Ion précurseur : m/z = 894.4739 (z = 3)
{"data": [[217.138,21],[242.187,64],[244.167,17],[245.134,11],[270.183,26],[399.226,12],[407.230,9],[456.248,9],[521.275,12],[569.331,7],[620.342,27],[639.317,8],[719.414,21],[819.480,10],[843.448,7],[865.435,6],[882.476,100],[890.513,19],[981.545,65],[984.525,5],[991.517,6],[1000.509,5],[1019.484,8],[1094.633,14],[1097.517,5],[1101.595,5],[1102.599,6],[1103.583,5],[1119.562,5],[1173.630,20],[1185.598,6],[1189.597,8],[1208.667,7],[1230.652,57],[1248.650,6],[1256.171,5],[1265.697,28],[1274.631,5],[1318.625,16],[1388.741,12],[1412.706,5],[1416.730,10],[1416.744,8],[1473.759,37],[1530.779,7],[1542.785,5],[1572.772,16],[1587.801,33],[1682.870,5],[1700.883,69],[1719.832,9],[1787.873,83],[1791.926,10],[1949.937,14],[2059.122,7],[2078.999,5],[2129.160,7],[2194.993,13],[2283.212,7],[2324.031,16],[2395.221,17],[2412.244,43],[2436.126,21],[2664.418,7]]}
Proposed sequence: (+57.02)-LVEGILHAPDAGWGNLVYVVNYPK
Estimated probability: 0.75
Assigned peaks:
m/z 242.187: a2
m/z 244.167: y2
m/z 270.183: b2
m/z 399.226: b3
m/z 407.230: y3
m/z 456.248: b4
m/z 521.275: y4
m/z 569.331: b5
m/z 620.342: y5
m/z 719.414: y6
m/z 819.480: b7
m/z 882.476: y7
m/z 890.513: b8
m/z 981.545: y8
m/z 1000.509: y18++
m/z 1094.633: y9
m/z 1102.599: b10
m/z 1173.630: b11
m/z 1208.667: y10
m/z 1230.652: b12
m/z 1256.171: y23++
m/z 1265.697: y11
m/z 1388.741: a13
m/z 1416.730: b13
m/z 1473.759: b14
m/z 1587.801: b15
m/z 1682.870: b16-H2O
m/z 1700.883: b16
m/z 1791.926: y16
m/z 2283.212: y21
m/z 2395.221: y22-NH3
m/z 2412.244: y22

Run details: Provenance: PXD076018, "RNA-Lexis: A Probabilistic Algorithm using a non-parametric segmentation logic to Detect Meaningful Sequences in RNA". Sample source (organism): Homo sapiens. Protein digestion was performed with trypsin. The mass spectrometer was Orbitrap Exploris 480. Fragment m/z values are singly charged equivalents where a charge could be assigned, and as recorded otherwise.